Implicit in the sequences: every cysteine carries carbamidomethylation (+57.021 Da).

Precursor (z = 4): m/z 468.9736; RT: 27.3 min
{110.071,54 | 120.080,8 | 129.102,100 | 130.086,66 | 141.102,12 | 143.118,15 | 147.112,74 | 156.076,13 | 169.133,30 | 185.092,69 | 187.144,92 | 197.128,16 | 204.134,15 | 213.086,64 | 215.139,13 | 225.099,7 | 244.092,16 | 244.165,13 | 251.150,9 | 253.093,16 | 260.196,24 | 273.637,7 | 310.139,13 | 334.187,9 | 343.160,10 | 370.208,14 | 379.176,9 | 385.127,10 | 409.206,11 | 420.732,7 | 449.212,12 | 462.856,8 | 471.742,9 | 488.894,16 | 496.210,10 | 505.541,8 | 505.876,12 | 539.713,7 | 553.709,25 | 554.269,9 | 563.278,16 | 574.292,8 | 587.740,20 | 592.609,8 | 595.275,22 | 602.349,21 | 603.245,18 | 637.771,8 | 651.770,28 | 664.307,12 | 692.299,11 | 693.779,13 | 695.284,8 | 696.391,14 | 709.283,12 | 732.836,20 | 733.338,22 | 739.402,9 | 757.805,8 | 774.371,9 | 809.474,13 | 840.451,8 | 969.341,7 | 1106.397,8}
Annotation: y1 at 147.112; y2 at 260.196; y4^2 at 244.165; y5 at 602.349; y6 at 739.402; y6^2 at 370.208; y7 at 840.451; y7^2 at 420.732; y11^2 at 664.307; y12^2 at 732.836; y12^3 at 488.894; y14^3 at 554.269; y15^3 at 592.609; b2 at 213.086; b3 at 310.139; b4 at 409.206; b5^2 at 273.637; b12^2 at 693.779; b12^3 at 462.856; b13^2 at 757.805; b13^3 at 505.541; y1-H2O at 129.102; y1-NH3 at 130.086; a2 at 185.092; int PV-CO at 169.133; int PV at 197.128; int HD-CO at 225.099; int DQ at 244.092; int HD at 253.093; int PVH at 334.187; int DQV at 343.160; int DPVH at 449.212; int PVHNN(+0.98)E at 692.299; immonium H at 110.071; b13^3 iso1 at 505.876; y12^2 iso1 at 733.338
What it could be:
1. PDPVHNN(+0.98)EETHDQVLK - 50%
2. PDPVHN(+0.98)NEETHDQVLK - 45%
Protein match: Large ribosomal subunit protein mL42 (MRPL42, Q9Y6G3)
Location: 78-93
Species: Homo sapiens
Measured neutral mass: 1871.865 Da

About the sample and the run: The sample is from Homo sapiens. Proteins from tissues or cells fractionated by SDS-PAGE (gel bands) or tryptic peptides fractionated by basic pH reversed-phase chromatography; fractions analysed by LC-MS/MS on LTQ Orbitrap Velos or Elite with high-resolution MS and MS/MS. The sample: clinical group: histologically normal; time: adult; material: B cells; extract: basic reversed-phase peptide fractionation; method: basic reversed-phase fractionation, LTQ Orbitrap Elite; fraction: 12. The enzyme used for digestion was trypsin. Peptides were fragmented with HCD.